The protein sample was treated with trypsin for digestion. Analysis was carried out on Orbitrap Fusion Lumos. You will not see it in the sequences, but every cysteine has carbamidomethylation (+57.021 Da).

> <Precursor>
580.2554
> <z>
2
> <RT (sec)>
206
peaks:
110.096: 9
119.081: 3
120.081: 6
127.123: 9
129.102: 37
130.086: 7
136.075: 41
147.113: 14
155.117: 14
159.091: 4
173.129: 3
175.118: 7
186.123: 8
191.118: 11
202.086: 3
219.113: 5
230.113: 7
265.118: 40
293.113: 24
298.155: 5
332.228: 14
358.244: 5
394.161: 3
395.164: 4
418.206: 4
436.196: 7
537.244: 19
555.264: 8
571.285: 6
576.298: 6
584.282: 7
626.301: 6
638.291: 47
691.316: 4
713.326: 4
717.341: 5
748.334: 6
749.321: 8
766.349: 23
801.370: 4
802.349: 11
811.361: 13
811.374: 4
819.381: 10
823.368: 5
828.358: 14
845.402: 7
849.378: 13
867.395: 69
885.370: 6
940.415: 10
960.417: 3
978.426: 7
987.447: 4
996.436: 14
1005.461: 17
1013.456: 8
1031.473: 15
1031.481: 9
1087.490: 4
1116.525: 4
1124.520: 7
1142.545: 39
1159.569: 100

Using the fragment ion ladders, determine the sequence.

The 2+ precursor at m/z 580.2554 corresponds to a neutral mass of 1158.496 Da.

y ions, from the C-terminus, starting at water plus a proton (19.018):
y1 175.118: +156.100 = R
y3 436.196: +261.078 = possibly C(+57.02) + T, or M(+15.99) + N (order not shown)
y4 537.244: +101.048 = T
y5 638.291: +101.047 = T
y6 766.349: +128.058 = Q
y7 867.395: +101.046 = T
y8 996.436: +129.041 = E
MH+ - last y ion: 163.07 = Y

b series, reading in from the N-terminus, initial value a proton (1.007):
b2 293.113: +292.106 = possibly E + Y (order not shown)
b3 394.161: +101.048 = T

Together the steps give YETQTT[261.078]R, with each open stretch written as its mass.

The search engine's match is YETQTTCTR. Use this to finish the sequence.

Gap 261.078 -> C[Carbamidomethyl]T (261.078)
The whole peptide comes to 1158.498 Da, against 1158.496 measured.

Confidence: very strong
Marked peaks:
ion	m/z
imm(Y)	136.075
y1	175.118
a2	265.118
b2	293.113
b3	394.161
y3	436.196
y4	537.244
y5	638.291
y6-H2O	748.334
y6-NH3	749.321
y6	766.349
y7-H2O	849.378
y7	867.395
y8-H2O	978.426
y8	996.436